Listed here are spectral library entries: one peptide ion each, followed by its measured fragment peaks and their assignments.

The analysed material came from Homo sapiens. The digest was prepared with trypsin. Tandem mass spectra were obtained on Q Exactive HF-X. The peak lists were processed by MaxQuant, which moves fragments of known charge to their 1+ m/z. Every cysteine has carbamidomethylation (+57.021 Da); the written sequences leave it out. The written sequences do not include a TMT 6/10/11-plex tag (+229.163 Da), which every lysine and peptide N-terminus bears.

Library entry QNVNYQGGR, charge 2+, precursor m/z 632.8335
'101.071' '0.01' [immonium Q]
'110.071' '0.02'
'112.050' '0.22'
'112.087' '0.03' [immonium R-NH3]
'115.086' '0.02'
'136.062' '0.08'
'136.076' '0.06' [immonium Y]
'158.092' '0.07' [y1-NH3]
'172.108' '0.01'
'173.149' '0.02'
'175.119' '0.11' [y1]
'176.160' '0.02'
'181.097' '0.01'
'186.153' '0.01'
'188.159' '0.02'
'214.118' '0.01'
'214.852' '0.10'
'215.114' '0.02' [y2-NH3]
'230.170' '0.20' [intact tag]
'250.118' '0.01'
'272.135' '0.04' [y3-NH3]
'278.113' '0.02'
'289.161' '0.02' [y3]
'328.162' '0.01' [int NVN]
'330.060' '0.01'
'330.233' '0.05' [a1]
'334.681' '0.01'
'348.070' '0.02'
'358.228' '0.07' [b1]
'376.276' '0.01'
'400.193' '0.02' [y4-NH3]
'417.220' '0.01' [y4]
'444.276' '0.01' [a2]
'472.272' '0.09' [b2]
'513.334' '0.02'
'518.269' '0.01'
'543.344' '0.03' [a3]
'553.808' '0.02'
'563.256' '0.02' [y5-NH3]
'571.341' '0.06' [b3]
'582.319' '0.02'
'593.330' '0.01'
'618.846' '0.05'
'623.829' '0.02' [precursor-H2O++]
'677.300' '0.01' [y6-NH3]
'685.383' '0.12' [b4]
'694.325' '0.04' [y6]
'793.394' '0.02' [y7]
'820.452' '0.02' [a5]
'848.446' '0.05' [b5]
'890.410' '0.01' [y8-NH3]
'907.438' '0.08' [y8]
'976.502' '0.03' [b6]
'1035.491' '0.05'
'1045.533' '0.02'
'1089.499' '0.02'
'1092.522' '0.01'
'1106.528' '0.28'
'1109.536' '0.29'
'1200.651' '0.15'
'1247.630' '0.10'
'1264.657' '1.00' [precursor]
Estimated confidence: 0.99

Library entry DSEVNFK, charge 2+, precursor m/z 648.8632
'101.071' '0.03'
'110.071' '0.10'
'136.076' '0.06'
'156.123' '0.05'
'157.133' '0.05'
'173.150' '0.09'
'175.119' '0.19'
'175.156' '0.09'
'186.153' '0.05'
'188.160' '0.06'
'213.326' '0.20'
'230.170' '1.00' [intact tag]
'247.196' '0.03'
'248.181' '0.06'
'344.213' '0.06'
'345.197' '0.12' [b1]
'376.275' '0.48' [y1]
'393.234' '0.03'
'459.240' '0.24'
'465.786' '0.04'
'487.308' '0.05'
'491.303' '0.05'
'501.304' '0.04'
'507.316' '0.06'
'508.260' '0.03'
'533.276' '0.03' [a3]
'544.329' '0.04'
'558.326' '0.05'
'561.271' '0.07' [b3]
'562.337' '0.09'
'573.308' '0.12'
'616.870' '0.13'
'622.303' '0.09'
'639.863' '0.08' [precursor-H2O++]
'640.358' '0.10'
'660.341' '0.04' [b4]
'675.424' '0.05'
'724.419' '0.09'
'735.387' '0.07'
'736.455' '0.03' [y4]
'774.383' '0.07' [b5]
'774.441' '0.05'
'806.423' '0.04'
'817.481' '0.03'
'838.488' '0.07'
'845.480' '0.04'
'921.451' '0.13' [b6]
'939.464' '0.04'
'952.530' '0.05' [y6]
'953.522' '0.04'
'959.519' '0.07'
'978.540' '0.03'
'1067.557' '0.07'
'1097.623' '0.09'
'1116.631' '0.16'
'1122.576' '0.04'
'1123.603' '0.06'
'1124.576' '0.08'
'1133.657' '0.17'
'1138.597' '0.05'
'1140.597' '0.87'
'1253.750' '0.31'
'1771.043' '0.08'
'1787.068' '0.21'
Estimated confidence: 0.90